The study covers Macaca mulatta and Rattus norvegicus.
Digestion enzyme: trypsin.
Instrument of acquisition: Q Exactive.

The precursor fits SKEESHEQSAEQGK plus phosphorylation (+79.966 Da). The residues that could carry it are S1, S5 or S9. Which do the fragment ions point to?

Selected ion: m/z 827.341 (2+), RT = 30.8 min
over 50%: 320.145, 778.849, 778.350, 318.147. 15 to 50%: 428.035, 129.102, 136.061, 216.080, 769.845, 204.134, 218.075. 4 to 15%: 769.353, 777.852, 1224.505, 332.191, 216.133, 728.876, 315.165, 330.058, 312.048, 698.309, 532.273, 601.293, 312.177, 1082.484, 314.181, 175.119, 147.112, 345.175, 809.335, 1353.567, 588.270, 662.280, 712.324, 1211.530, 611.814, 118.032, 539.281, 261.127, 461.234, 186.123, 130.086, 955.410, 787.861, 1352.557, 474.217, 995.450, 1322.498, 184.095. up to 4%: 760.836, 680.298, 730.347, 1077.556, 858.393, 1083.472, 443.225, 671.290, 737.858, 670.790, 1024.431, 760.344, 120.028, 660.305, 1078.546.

It is S9, and not S5, that fits b6 at 698.309 and b8 at 955.410. Modification at S9 explains b2 at 216.133, b3 at 345.175 and b6 at 698.309; modification at S1 does not. The site is S9, that is, SKEESHEQS[Phospho]AEQGK.

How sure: confident
Assignments: [(147.112, "y1 +K"), (204.134, "y2 +G"), (332.191, "y3 +Q"), (461.234, "y4 +E"), (532.273, "y5 +A"), (216.133, "b2 +SK"), (345.175, "b3 +E"), (474.217, "b4 +E"), (698.309, "b6 +SH"), (955.410, "b8 +EQ"), (1322.498, "b11 +S[Phospho]AE"), (129.102, "y1-H2O"), (130.086, "y1-NH3"), (186.123, "y2-H2O"), (314.181, "y3-H2O"), (315.165, "y3-NH3"), (443.225, "y4-H2O"), (601.293, "y6-H3PO4"), (858.393, "y8-H3PO4"), (995.450, "y9-H3PO4"), (1082.484, "y10-H3PO4"), (1211.530, "y11-H3PO4"), (670.790, "y12-H3PO4^2"), (680.298, "b6-H2O"), (809.335, "b7-H2O"), (1024.431, "b9-H3PO4"), (1224.505, "b11-H3PO4"), (1352.557, "b12-H3PO4"), (778.350, "precursor-H3PO4^2"), (671.290, "y12-H3PO4^2 iso1"), (778.849, "precursor-H3PO4^2 iso1"), (1353.567, "b12-H3PO4 iso1")]